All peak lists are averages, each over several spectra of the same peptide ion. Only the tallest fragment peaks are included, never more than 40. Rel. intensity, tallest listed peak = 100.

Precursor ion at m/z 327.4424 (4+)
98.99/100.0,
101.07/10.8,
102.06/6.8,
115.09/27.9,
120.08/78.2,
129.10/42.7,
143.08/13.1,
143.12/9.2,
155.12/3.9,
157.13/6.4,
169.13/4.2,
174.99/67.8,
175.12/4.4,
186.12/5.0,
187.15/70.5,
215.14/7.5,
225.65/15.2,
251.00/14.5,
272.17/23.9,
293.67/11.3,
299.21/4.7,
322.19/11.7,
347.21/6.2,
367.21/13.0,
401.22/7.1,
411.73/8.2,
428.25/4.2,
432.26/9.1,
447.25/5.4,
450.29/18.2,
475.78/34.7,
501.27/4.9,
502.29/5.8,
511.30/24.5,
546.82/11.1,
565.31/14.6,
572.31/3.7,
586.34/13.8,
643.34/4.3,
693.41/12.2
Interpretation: TLAASGIKDFRK - 0.99
PTMs: none; Share of listed intensity explained: 54%; Bonds covered: 8 of 11; Protein match: Enoyl-[acyl-carrier-protein] reductase [NADH] FabI (fabI, P0AEK4); Position in protein: 194-205; Organism: Escherichia coli; Order not shown by the fragments: T1-L2, F10-K12
Annotated peaks:
450.29 y3 +FRK
225.65 y3(2+)
565.31 y4 +D
693.41 y5 +K
347.21 y5(2+)
432.26 y7(2+) +GI
475.78 y8(2+) +S
511.30 y9(2+) +A
546.82 y10(2+) +A
215.14 b2 +TL
501.27 b6
129.10 y1-H2O
502.29 y9-H2O(2+)
187.15 a2
115.09 int(AA-CO)
143.08 int(AA)
299.21 int(GIK)
120.08 Imm-F

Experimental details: Organism: Escherichia coli. Fragmented using HCD.